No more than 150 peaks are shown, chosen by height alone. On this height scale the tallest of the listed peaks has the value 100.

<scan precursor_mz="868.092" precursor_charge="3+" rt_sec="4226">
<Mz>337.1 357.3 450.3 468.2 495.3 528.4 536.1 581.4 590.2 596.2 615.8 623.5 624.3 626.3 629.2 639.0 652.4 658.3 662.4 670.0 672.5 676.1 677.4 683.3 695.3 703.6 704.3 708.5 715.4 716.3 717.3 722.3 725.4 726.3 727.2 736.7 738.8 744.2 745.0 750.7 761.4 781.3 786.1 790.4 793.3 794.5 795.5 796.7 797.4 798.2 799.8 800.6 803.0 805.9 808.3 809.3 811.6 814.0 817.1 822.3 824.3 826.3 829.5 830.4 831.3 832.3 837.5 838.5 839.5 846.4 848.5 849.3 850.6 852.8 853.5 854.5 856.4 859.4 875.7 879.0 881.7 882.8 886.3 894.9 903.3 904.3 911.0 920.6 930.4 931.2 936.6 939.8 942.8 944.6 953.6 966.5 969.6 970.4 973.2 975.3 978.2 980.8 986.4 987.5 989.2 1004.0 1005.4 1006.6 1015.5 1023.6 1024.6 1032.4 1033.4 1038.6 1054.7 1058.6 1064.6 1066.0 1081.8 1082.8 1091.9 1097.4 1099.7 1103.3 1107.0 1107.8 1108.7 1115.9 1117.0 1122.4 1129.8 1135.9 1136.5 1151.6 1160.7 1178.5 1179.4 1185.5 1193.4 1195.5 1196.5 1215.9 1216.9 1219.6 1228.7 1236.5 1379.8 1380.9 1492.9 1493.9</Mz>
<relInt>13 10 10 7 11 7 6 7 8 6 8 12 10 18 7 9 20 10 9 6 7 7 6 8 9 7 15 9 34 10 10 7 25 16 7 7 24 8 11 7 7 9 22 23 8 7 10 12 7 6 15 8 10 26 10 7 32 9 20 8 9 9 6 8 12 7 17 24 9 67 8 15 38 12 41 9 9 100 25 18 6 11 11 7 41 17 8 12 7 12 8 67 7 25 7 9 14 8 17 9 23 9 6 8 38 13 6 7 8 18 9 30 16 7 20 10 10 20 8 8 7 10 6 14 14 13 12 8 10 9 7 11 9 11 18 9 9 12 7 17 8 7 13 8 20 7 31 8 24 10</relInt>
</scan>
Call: AVLDQVVQGLQQQYEGMGYYNAK
Certainty: 0.99
Not ruled out: nothing close
Modifications: none
Formula: C115H176N30O37S
Calculated monoisotopic mass: 2601.2533 Da
Intensity explained: 37%
Cleavages seen: 15 of 22
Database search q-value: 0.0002
Source protein: Outer membrane protein assembly factor BamA (bamA, A0A1E7YJW5)
Protein positions: 139-161
Stretches of unproven order: A1-V2, L3-Q5, G9-L10, Y20-A22
Marked peaks: y7 (846.4), y16++ (939.8), y8 (903.3), b8 (853.5), y17++ (989.2), b15++ (850.6), y6 (715.4), y9 (1032.4), b7 (725.4), b17++ (944.6), y15++ (875.7), y13++ (790.4), b14++ (786.1), b19++ (1054.7), b22++ (1228.7), b6 (626.3), b16++ (879.0), b10 (1023.6), y10 (1195.5), b18++ (973.2), y8 13C (904.3), y9 13C (1033.4), y21++ (1216.9), y4 (495.3), y6 13C (716.3), y5 (658.3), y10-NH3 (1178.5), b10 13C (1024.6), y11++ (662.4), b8 13C (854.5), y10 13C (1196.5), b22-H2O++ (1219.6), y9-NH3 (1015.5), y18++ (1038.6), b10-NH3 (1006.6)

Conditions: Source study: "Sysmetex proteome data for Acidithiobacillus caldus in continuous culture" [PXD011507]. The biological source of the sample is Acidithiobacillus caldus. Sample conditions: strain: DSM 8584; genome: GCF_000175575.2; setting: axenic continuous culture, 38 °C; medium: Mackintosh basal salt medium with 5 mM potassium tetrathionate, pH 2.0. Proteins were subjected to digestion with trypsin. MS2 spectra: CID, acquired on LTQ Orbitrap Elite. Fragment masses are of low resolution, good to about 0.5 m/z.